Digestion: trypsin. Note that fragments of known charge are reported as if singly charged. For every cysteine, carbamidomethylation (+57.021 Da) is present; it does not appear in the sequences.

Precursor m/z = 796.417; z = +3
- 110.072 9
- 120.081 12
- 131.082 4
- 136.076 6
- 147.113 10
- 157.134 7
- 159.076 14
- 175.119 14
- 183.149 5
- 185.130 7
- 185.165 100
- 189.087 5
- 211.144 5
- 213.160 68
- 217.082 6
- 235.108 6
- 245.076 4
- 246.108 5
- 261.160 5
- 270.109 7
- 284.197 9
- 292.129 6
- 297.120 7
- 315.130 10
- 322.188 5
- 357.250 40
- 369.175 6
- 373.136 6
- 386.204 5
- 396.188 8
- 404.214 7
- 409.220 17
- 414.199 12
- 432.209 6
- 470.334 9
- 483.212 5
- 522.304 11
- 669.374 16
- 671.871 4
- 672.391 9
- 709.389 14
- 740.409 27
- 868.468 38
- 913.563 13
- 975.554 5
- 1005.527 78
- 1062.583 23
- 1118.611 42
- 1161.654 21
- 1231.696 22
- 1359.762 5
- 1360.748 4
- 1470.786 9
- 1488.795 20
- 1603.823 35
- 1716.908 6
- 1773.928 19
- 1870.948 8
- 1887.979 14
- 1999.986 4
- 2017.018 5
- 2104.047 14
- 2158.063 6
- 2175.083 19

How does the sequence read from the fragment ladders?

The 3+ precursor ion, m/z 796.417, has neutral mass 2386.229 Da.

y-ion ladder, read starting at the C-terminus, from H2O plus a proton (19.018):
y1 175.119: +156.101 = R
y2 322.188: +147.069 = F
y3 409.220: +87.032 = S
y4 522.304: +113.084 = L/I
y5 669.374: +147.070 = F
y6 740.409: +71.035 = A
y7 868.468: +128.059 = Q
y8 1005.527: +137.059 = H
y9 1118.611: +113.084 = L/I
y10 1231.696: +113.085 = L/I
y11 1359.762: +128.066 = Q
y12 1488.795: +129.033 = E
y13 1603.823: +115.028 = D
y14 1716.908: +113.085 = L/I
y15 1773.928: +57.020 = G
y16 1887.979: +114.051 = N
y17 2017.018: +129.039 = E
y18 2104.047: +87.029 = S
y19 2175.083: +71.036 = A
Beyond the last y ion, up to the whole peptide (MH+): 212.15 = a gap that fits L/I + V (order open)

b ladder, starting at 1.007 for a proton, read from the N-terminus:
b2 213.160: +212.153 = a gap that fits L/I + V (order open)
b3 284.197: +71.037 = A

Sequence with mass gaps: <212.153>ASENGLDEQLLHQAFLSFR. Read L as L or I.

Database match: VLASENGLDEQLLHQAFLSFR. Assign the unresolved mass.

VL weighs 212.152, for the gap of 212.153.
Calculated mass 2386.228 Da; observed 2386.229 Da.

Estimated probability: 99%
Annotated peaks: 185.17 a2, 1005.53 y8, 213.16 b2, 1118.61 y9, 868.47 y7, 1603.82 y13, 740.41 y6, 1231.70 y10, 1488.80 y12, 2175.08 y19, 1773.93 y15, 409.22 y3, 669.37 y5, 1887.98 y16, 2104.05 y18, 175.12 y1, 159.08 internal AS, 414.20 internal ENGL, 120.08 immonium F, 522.30 y4, 110.07 immonium H, 1470.79 y12-H2O, 284.20 b3, 1870.95 y16-NH3, 185.13 internal LA, 157.13 internal LA-CO, 217.08 internal SE, 235.11 internal SF, 2158.06 y19-NH3, 1716.91 y14, 373.14 internal DEQ, 2017.02 y17, 1359.76 y11, 261.16 internal FL, 322.19 y2, 189.09 internal SE-CO, 671.87 y11-NH3(2+), 1999.99 y17-NH3, 131.08 internal AS-CO, 245.08 internal DE